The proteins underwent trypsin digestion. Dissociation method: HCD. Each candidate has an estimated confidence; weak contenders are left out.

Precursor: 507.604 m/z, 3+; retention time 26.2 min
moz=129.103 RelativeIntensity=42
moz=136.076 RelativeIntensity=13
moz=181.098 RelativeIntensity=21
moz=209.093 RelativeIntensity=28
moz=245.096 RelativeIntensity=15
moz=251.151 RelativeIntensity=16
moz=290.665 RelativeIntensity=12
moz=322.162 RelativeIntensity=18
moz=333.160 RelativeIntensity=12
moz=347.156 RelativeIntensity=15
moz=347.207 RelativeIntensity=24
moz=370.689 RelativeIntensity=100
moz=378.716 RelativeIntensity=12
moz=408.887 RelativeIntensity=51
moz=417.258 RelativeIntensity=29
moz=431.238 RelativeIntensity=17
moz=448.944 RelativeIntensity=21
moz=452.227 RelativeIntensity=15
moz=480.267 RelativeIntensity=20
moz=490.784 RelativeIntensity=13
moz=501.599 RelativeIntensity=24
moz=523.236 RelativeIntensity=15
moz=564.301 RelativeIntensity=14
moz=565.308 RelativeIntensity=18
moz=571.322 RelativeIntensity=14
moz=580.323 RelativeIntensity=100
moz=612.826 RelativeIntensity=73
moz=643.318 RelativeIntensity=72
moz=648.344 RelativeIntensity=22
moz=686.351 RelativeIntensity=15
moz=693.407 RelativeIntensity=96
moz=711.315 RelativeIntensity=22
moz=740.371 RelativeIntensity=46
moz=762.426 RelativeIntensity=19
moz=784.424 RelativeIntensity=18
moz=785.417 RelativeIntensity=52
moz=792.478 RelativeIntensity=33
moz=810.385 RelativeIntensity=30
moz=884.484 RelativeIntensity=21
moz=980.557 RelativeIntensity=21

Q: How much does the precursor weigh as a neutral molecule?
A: That works out to 1519.790 Da: (m/z − 1.00728) × 3.

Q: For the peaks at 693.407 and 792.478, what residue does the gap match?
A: Subtraction gives 99.071, which matches the residue mass of valine (V) (99.068).

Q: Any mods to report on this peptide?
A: Yes, the peptide has oxidation on M5.

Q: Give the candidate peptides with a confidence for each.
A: QPAPM[+15.9949]STVLYNRK
Conf.: 0.99
Other contenders: none found

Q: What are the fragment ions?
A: [(417.258, "y3"), (580.323, "y4"), (290.665, "y4^2"), (693.407, "y5"), (347.207, "y5^2"), (792.478, "y6"), (980.557, "y8"), (490.784, "y8^2"), (564.301, "y9^2"), (612.826, "y10^2"), (408.887, "y10^3"), (648.344, "y11^2"), (129.103, "y1-H2O"), (209.093, "b2-NH3"), (523.236, "b5-H2O"), (711.315, "b7-H2O"), (810.385, "b8-H2O"), (501.599, "precursor-H2O^3"), (245.096, "internal-PM[+15.9949]"), (136.076, "imm(Y)")]